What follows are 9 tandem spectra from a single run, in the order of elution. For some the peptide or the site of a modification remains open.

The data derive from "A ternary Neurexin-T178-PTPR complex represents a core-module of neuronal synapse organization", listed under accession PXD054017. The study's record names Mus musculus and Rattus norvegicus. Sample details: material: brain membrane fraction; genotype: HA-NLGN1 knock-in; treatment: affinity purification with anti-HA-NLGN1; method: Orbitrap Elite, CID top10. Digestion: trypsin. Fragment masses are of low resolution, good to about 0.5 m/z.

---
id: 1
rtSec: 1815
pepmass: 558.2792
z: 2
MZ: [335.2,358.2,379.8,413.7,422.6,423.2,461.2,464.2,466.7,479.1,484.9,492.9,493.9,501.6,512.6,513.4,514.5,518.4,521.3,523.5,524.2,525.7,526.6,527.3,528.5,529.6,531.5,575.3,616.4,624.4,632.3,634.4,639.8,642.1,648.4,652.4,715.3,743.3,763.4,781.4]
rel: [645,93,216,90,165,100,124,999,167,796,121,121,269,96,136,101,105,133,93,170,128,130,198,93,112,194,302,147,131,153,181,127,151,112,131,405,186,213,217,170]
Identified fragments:
335.2: y2
464.2: y3
575.3: y4
632.3: y5
652.4: b6
781.4: b7
743.3: y6-H2O
763.4: b7-H2O
Candidate peptides:
- KLLEGE[Dehydrated]EC[Carbamidomethyl]R (80%)
- KLLEGEE[Dehydrated]C[Carbamidomethyl]R (5%)
The site of the modification is ambiguous.

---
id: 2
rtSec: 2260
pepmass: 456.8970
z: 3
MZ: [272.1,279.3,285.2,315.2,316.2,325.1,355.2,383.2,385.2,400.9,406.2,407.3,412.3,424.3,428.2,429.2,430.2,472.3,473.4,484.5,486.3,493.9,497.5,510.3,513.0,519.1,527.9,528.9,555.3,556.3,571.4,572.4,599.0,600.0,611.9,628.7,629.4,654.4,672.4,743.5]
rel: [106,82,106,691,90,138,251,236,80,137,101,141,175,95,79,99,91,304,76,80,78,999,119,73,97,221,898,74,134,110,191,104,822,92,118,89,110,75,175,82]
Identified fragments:
315.2: y3
400.9: y7²⁺
493.9: y8²⁺
599.0: y10²⁺
383.2: b4
406.2: b7²⁺
527.9: b9²⁺
611.9: b11²⁺
412.3: y4-H2O
Candidate peptides:
- GDE[Dehydrated]VWIEKDPAK (75%)
- GD[Dehydrated]EVWIEKDPAK (5%)
The site of the modification is ambiguous.

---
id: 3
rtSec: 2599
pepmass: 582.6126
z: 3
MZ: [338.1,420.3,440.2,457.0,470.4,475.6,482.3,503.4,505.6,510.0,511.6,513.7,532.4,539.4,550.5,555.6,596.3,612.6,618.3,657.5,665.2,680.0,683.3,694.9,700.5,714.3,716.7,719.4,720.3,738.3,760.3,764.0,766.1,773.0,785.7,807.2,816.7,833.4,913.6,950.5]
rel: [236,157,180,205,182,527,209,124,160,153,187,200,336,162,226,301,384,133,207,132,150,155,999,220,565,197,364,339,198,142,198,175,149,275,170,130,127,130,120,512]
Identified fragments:
482.3: y4
539.4: y5
596.3: y6
683.3: y7
510.0: y10²⁺
470.4: b4
440.2: b9²⁺
950.5: b10
475.6: b10²⁺
532.4: b11²⁺
714.3: b15²⁺
Candidate peptides:
- RISIGGGSC[Trioxidation]AISGGYGSR (85%)
Backbone bonds with an ion: 9 of 17; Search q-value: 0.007

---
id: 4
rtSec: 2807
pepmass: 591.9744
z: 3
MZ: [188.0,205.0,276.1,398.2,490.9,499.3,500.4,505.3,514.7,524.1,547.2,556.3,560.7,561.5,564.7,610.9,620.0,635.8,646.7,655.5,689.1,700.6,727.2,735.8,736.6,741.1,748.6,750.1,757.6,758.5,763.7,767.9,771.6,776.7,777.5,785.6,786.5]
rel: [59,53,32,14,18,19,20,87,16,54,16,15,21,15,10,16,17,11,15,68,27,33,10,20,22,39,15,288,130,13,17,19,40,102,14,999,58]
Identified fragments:
205.0: y1
276.1: y2
689.1: y11²⁺
757.6: y12²⁺
505.3: y12³⁺
700.6: b11²⁺
750.1: b12²⁺
785.6: b13²⁺
524.1: b13³⁺
776.7: b13-H2O²⁺
Candidate peptides:
- FIHTKPNRFEEVAW (99%)
Backbone bonds with an ion: 5 of 13; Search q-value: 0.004

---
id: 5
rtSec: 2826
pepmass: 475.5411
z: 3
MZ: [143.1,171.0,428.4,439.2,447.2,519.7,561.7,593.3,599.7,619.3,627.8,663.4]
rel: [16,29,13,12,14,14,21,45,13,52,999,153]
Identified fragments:
593.3: y9²⁺
627.8: y10²⁺
663.4: y11²⁺
171.0: b2
Candidate peptides:
- VAS[Dehydrated]FC[Carbamidomethyl]DHMFNSK (40%)

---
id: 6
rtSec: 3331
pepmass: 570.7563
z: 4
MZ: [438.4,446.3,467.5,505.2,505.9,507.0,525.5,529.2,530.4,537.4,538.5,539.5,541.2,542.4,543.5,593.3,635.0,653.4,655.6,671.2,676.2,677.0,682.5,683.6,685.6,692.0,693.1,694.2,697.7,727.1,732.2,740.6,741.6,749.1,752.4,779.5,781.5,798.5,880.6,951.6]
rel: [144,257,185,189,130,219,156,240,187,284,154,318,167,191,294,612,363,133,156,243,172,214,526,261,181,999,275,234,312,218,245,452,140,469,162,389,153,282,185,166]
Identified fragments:
438.4: y3
682.5: y5
781.5: y6
635.0: y10²⁺
692.0: y11²⁺
749.1: y12²⁺
671.2: b6
507.0: b9²⁺
683.6: y5 13C
Candidate peptides:
- TSQNSELNNMQDLVEDYKK with an aluminium ion in place of three protons (+23.958 Da); the site is not settled (90%)

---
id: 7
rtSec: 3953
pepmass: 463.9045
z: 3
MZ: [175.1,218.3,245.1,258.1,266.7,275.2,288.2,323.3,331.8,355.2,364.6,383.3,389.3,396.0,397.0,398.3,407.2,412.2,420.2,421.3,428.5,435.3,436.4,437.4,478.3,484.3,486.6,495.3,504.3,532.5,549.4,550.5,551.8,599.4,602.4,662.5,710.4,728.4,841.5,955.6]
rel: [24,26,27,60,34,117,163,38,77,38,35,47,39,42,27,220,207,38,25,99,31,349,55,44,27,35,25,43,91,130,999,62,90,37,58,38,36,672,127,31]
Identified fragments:
175.1: y1
288.2: y2
435.3: y3
218.3: y3²⁺
549.4: y4
275.2: y4²⁺
662.5: y5
331.8: y5²⁺
495.3: y8²⁺
602.4: y10²⁺
728.4: b7
364.6: b7²⁺
841.5: b8
421.3: b8²⁺
955.6: b9
478.3: b9²⁺
532.5: y4-NH3
383.3: b4-H2O
484.3: b5-H2O
710.4: b7-H2O
412.2: b8-H2O²⁺
551.8: b10²⁺ or y9²⁺
436.4: y3 13C
550.5: y4 13C
Candidate peptides:
- ADTLTD[Dehydrated]EINFLR (25%)
- ADT[Dehydrated]LTDEINFLR (25%)
- ADTLT[Dehydrated]DEINFLR (20%)
- ADTLTDE[Dehydrated]INFLR (10%)
The site of the modification is ambiguous.

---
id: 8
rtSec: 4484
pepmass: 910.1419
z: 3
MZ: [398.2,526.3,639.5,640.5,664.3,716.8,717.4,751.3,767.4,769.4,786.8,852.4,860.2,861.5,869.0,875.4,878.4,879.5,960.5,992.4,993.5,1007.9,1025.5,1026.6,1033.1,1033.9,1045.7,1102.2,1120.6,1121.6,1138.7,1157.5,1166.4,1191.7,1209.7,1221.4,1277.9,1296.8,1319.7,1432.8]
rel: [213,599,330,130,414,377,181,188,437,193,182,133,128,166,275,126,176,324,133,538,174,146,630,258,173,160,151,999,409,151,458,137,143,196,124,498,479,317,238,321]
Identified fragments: no ion series assigned
Candidate peptides: no confident match

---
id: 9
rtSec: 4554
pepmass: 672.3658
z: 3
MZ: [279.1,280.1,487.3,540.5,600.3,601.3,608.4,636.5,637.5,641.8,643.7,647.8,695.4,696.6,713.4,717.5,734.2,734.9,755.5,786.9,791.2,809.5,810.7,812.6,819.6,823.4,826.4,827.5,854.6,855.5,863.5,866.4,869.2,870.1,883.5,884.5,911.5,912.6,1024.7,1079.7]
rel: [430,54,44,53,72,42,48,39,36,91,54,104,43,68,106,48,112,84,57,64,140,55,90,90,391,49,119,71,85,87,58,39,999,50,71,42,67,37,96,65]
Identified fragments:
279.1: y2
695.4: y6
823.4: y7
600.3: b5
713.4: b6
826.4: b7
883.5: b8
1079.7: b10
540.5: b10²⁺
734.2: b13²⁺
791.2: b14²⁺
819.6: b15²⁺
869.2: b16²⁺
866.4: b8-NH3
810.7: b15-H2O²⁺
855.5: a8
827.5: b7 13C
884.5: b8 13C
Candidate peptides:
- ELNNEILGPVIQFLGVPY (90%)
Backbone bonds with an ion: 11 of 17; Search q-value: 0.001